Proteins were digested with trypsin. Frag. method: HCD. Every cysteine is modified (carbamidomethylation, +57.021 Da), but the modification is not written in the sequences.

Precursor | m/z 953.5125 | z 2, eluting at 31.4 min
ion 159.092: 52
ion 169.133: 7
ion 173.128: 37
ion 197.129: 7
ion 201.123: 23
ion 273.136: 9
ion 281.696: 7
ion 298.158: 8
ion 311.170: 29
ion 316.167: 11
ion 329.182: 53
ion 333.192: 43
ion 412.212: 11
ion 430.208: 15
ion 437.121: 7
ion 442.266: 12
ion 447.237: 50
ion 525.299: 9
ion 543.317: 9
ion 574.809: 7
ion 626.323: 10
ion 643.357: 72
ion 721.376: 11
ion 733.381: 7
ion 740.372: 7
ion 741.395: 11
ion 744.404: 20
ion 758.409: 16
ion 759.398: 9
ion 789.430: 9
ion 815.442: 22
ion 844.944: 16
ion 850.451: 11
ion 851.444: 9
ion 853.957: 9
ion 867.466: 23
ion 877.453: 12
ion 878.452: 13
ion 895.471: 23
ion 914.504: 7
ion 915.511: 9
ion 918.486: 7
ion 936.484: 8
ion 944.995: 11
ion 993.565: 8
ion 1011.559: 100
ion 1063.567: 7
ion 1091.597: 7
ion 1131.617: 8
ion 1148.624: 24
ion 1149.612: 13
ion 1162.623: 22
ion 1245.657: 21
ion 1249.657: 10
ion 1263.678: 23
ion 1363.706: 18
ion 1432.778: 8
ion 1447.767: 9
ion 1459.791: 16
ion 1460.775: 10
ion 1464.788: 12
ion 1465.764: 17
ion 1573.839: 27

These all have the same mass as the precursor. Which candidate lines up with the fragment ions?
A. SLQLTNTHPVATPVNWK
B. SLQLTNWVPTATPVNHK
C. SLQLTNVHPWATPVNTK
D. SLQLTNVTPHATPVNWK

Answer: A
Looking at matched b and y ions, we get 24 for A, 9 for B, 9 for C and 18 for D.

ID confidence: 99%
Interpreted peaks: imm W 159.09 | int(PV-CO) 169.13 | a2 173.13 | int(PV) 197.13 | b2 201.12 | b3-H2O 311.17 | y2-NH3 316.17 | b3 329.18 | y2 333.19 | y3-NH3 430.21 | b4 442.27 | y3 447.24 | b5-H2O 525.30 | b5 543.32 | y10^2 574.81 | y5-NH3 626.32 | y5 643.36 | y6 744.40 | b7 758.41 | y14^2 789.43 | y7 815.44 | y15-NH3^2 844.94 | a8 867.47 | b8-H2O 877.45 | b8-NH3 878.45 | b8 895.47 | y8 914.50 | y8+i 915.51 | p-NH3^2 945.00 | y9-H2O 993.57 | y9 1011.56 | b10 1091.60 | y10 1148.62 | b11 1162.62 | b12-H2O 1245.66 | y11 1249.66 | b12 1263.68 | y12 1363.71 | b14 1459.79 | y13 1464.79 | b15 1573.84